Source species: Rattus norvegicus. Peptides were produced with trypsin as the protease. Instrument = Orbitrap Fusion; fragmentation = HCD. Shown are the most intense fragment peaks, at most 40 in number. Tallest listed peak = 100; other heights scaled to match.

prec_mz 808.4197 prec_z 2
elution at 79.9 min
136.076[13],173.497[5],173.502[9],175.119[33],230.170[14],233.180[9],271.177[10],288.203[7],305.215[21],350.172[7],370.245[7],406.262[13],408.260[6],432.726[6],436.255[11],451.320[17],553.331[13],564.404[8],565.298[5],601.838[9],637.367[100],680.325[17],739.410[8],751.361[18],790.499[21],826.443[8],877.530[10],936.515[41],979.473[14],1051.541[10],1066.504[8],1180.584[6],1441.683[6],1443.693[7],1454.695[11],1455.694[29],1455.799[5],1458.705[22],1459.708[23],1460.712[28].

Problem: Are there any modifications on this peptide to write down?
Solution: Yes, the peptide carries a TMTpro tag on the N-terminus.

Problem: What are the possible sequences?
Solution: (+304.21)-MEDALDSYVIR - near certain, 99%

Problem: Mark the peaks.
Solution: Imm-Y at 136.076 | y1 at 175.119 | y2-17 at 271.177 | y2 at 288.203 | cleaved tag at 305.215 | internal-SYV at 350.172 | y3-17 at 370.245 | a1 at 408.260 | b1 at 436.255 | b2 at 565.298 | y5 at 637.367 | b3 at 680.325 | b4 at 751.361 | y8 at 936.515 | b6 at 979.473 | y9 at 1051.541 | b7 at 1066.504 | y10 at 1180.584
Apparently also in the isolation window: (+304.21)-TFWSPELK(+304.21), 2+, precursor 808.47. Ions: y1 at 451.320 | b2 at 553.331 | y2 at 564.404 | b3 at 739.410 | y4 at 790.499 | b4 at 826.443 | y5 at 877.530